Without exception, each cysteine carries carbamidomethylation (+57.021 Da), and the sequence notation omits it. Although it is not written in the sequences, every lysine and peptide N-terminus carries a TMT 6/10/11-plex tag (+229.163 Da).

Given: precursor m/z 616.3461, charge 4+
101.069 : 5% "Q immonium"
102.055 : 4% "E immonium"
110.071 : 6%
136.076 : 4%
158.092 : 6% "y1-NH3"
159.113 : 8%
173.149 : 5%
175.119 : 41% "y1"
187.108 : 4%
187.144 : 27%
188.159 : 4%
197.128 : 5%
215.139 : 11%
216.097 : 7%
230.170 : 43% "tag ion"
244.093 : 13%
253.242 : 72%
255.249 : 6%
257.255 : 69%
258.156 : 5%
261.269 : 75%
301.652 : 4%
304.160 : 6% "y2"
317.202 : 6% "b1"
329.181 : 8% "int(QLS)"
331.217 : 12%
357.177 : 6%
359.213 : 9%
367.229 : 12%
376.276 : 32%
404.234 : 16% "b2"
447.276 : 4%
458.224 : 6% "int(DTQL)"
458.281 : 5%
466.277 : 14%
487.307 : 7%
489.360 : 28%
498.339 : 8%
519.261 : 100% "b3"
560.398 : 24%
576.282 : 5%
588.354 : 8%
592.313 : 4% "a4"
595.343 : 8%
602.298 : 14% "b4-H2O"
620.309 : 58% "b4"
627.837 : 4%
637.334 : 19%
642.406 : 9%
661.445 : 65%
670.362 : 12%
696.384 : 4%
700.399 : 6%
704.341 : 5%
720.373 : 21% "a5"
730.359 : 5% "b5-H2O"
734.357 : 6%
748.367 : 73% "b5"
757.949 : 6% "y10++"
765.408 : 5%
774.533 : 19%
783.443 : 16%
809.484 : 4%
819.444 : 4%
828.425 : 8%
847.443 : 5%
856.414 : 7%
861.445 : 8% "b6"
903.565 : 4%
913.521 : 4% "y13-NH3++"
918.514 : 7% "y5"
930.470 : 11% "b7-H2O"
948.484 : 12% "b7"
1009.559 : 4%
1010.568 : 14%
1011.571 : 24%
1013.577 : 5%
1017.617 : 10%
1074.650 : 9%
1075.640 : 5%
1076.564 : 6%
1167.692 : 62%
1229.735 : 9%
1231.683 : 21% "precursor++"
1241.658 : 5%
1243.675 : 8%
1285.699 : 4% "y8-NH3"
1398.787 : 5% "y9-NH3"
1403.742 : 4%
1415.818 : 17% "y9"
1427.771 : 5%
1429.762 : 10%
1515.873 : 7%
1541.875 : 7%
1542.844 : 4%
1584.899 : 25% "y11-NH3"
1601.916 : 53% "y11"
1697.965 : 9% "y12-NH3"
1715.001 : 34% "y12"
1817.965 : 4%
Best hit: SSDTQLSVLLDREKQER
Match confidence: very high
Also possible: none found
Monoisotopic mass: 2461.3542 Da; Mass error: +0.4 ppm; Explained intensity: 41%; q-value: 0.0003; Protein match: Rootletin (MGAL_10B030738, A0A8B6DTX0); Protein positions: 386-402; Species: Mytilus galloprovincialis; Precursor neutral mass: 2461.355 Da; Residues whose order the peaks leave open: L9-R12, E13-Q15

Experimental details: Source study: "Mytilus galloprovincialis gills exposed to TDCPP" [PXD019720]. organism=Mytilus galloprovincialis. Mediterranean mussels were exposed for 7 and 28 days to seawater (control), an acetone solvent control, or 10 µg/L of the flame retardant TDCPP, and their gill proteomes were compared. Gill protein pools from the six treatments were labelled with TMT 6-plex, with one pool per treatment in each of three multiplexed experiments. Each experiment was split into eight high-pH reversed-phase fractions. Sample details: run type: fraction series; material: gills; mixed conditions: control, solvent control (acetone) and TDCPP 10 µg/L at 7 and 28 days; extract: high pH reversed-phase peptide fraction; fraction: fraction 4. Protease for the digest: trypsin. Instrument = LTQ Orbitrap Elite.